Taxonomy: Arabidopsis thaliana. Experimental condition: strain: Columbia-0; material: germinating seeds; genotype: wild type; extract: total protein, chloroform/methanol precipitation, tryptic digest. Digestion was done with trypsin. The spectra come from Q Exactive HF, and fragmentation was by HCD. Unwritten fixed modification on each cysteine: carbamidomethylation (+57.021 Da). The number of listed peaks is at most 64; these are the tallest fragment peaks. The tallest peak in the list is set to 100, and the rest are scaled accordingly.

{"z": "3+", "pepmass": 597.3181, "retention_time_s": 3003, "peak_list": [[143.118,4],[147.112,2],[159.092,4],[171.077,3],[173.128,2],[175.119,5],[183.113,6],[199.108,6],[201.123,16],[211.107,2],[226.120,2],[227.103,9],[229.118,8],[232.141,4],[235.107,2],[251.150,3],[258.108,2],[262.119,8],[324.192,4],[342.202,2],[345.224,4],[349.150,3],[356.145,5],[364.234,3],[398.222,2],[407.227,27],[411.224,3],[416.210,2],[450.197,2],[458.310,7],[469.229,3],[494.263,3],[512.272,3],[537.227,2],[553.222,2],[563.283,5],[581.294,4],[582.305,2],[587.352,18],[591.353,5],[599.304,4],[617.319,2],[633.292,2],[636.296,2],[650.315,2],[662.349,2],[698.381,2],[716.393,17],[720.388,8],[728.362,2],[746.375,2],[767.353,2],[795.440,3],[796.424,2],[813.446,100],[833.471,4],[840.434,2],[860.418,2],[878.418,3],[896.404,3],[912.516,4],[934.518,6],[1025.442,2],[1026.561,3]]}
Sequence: EVLSTSFNVPEELLGR
Confidence: 0.99
Molecular formula: C79H128N20O27
Monoisotopic mass: 1788.9258 Da
Precursor mass error: +3.7 ppm
Intensity explained: 76%
Cleavages seen: 12 of 15
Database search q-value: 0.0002
Order taken from the database: E1-V2, S4-S6
What each peak is:
| m/z | ion |
|---|---|
| 813.446 | y7 |
| 407.227 | y7^2+ |
| 587.352 | y5 |
| 716.393 | y6 |
| 201.123 | a2 |
| 227.103 | PE internal |
| 262.119 | FN internal |
| 229.118 | b2 |
| 458.310 | y4 |
| 199.108 | PE-CO internal |
| 356.145 | PEE internal |
| 175.119 | y1 |
| 324.192 | b3-H2O |
| 912.516 | y8 |
| 232.141 | y2 |
| 345.224 | y3 |
| 599.304 | b6-H2O |
| 411.224 | b4-H2O |
| 469.229 | PEEL internal |
| 349.150 | SFN internal |
| 1026.561 | y9 |
| 878.418 | b8 |
| 512.272 | b5-H2O |
| 795.440 | y7-H2O |
| 796.424 | y7-NH3 |
| 211.107 | b2-H2O |
| 235.107 | SF internal |
| 450.197 | TSFN internal |
| 342.202 | b3 |
| 698.381 | y6-H2O |
| 746.375 | b7-H2O |
| 617.319 | b6 |
| 398.222 | y7-H2O^2+ |
| 860.418 | b8-H2O |